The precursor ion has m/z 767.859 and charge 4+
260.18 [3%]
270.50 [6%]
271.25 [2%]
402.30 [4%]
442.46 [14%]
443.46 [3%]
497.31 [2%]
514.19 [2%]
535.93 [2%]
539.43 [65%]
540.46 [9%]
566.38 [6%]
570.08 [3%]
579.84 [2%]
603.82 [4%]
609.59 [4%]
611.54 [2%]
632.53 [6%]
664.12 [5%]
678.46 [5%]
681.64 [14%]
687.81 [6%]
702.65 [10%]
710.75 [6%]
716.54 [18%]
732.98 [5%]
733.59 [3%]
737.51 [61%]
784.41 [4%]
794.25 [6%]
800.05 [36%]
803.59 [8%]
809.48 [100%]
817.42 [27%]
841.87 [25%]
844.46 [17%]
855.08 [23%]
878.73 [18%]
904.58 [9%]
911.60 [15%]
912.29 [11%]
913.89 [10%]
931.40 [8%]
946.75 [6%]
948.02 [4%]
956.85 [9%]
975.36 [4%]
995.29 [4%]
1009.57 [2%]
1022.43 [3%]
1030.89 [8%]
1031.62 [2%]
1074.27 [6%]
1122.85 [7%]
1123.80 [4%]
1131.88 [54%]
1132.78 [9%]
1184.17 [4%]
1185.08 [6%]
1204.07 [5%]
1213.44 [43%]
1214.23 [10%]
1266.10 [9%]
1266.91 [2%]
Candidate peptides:
1. SGDAAIVDM[Oxidation]VPGKPM[Carbamidomethyl]C[Carbamidomethyl]VESFSDYPPLGR (25%)
2. SGDAAIVDM[Oxidation]VPGKPMC[Carbamidomethyl]VE[Carbamidomethyl]SFSDYPPLGR (5%)
3. SGDAAIVDM[Oxidation]VPGK[Carbamidomethyl]PMC[Carbamidomethyl]VESFSDYPPLGR (5%)
Observed mass: 3067.407 Da
Peaks accounted for for the leading candidate: 260.18 = b3, 270.50 = y5²⁺, 402.30 = b5, 442.46 = y4, 443.46 = y4+i, 497.31 = b6-H2O, 539.43 = y5, 540.46 = y5+i, 570.08 = y10²⁺, 702.65 = y6, 817.42 = y7, 904.58 = y8, 913.89 = y24³⁺, 1009.57 = b19²⁺, 1184.17 = b22²⁺

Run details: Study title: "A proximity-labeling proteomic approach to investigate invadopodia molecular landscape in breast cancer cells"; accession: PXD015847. The sample originates from Homo sapiens. Experimental condition: strain: MDA-MB-231; material: cells; extract: avidin pulldown of biotinylated proteins. Proteins were proteolysed with trypsin. The data come from LTQ Orbitrap Velos. Fragment masses are of low resolution, good to about 0.5 m/z.